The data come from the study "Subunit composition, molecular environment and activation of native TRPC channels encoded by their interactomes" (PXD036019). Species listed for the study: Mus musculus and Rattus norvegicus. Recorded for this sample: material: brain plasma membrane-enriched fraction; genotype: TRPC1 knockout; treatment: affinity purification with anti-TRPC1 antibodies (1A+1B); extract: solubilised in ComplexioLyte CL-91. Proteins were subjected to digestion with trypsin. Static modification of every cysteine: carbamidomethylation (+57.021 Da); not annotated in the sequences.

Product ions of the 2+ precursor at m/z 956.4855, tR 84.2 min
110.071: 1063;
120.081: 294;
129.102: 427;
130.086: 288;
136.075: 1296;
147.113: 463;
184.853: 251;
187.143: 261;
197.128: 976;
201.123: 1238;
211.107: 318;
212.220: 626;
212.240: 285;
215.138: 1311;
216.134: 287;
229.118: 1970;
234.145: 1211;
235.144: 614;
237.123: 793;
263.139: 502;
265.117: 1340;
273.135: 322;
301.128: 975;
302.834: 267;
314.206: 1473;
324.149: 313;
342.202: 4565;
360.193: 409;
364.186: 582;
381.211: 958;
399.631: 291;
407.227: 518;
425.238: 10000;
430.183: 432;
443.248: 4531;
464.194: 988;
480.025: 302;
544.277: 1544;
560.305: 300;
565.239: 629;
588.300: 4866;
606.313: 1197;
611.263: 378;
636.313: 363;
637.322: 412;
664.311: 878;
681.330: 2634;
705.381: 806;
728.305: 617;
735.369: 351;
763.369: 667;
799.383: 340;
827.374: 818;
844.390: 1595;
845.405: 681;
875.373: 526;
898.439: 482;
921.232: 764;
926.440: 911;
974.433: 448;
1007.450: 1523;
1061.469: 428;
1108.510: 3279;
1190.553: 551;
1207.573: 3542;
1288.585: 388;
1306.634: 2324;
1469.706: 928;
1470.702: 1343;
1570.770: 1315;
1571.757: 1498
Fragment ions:
147.113: y1 +K
234.145: y2 +S
381.211: y3 +F
544.277: y4 +Y
681.330: y5 +H
844.390: y6 +Y
1007.450: y7 +Y
1108.510: y8 +T
1207.573: y9 +V
1306.634: y10 +V
1469.706: y11 +Y
1570.770: y12 +T
229.118: b2 +(+27.99)-SI
342.202: b3 +I
443.248: b4 +T
606.313: b5 +Y
705.381: b6 +V
129.102: y1-H2O
130.086: y1-NH3
216.134: y2-H2O
364.186: y3-NH3
664.311: y5-NH3
827.374: y6-NH3
1190.553: y9-NH3
211.107: b2-H2O
425.238: b4-H2O
588.300: b5-H2O
201.123: a2
314.206: a3
187.143: internal IT-CO
197.128: internal IT-H2O
215.138: internal IT
235.144: internal YV-CO
237.123: internal TY-CO
263.139: internal YV
265.117: internal TY
273.135: internal YH-CO
301.128: internal YH
464.194: internal YYH
565.239: internal TYYH
611.263: internal YHYF
110.071: imm. H
120.081: imm. F
136.075: imm. Y
845.405: y6 isotope
1470.702: y11 isotope
1571.757: y12 isotope
Top candidate: (+27.99)-SIITYVVTYYHYFSK
Probability correct: 90%
Modified residues: formylation on the N-terminus
Chemical formula: C94H130N18O25
Mass error: +5.7 ppm
Explained intensity: 87%
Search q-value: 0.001
Order taken from the database: S1-I2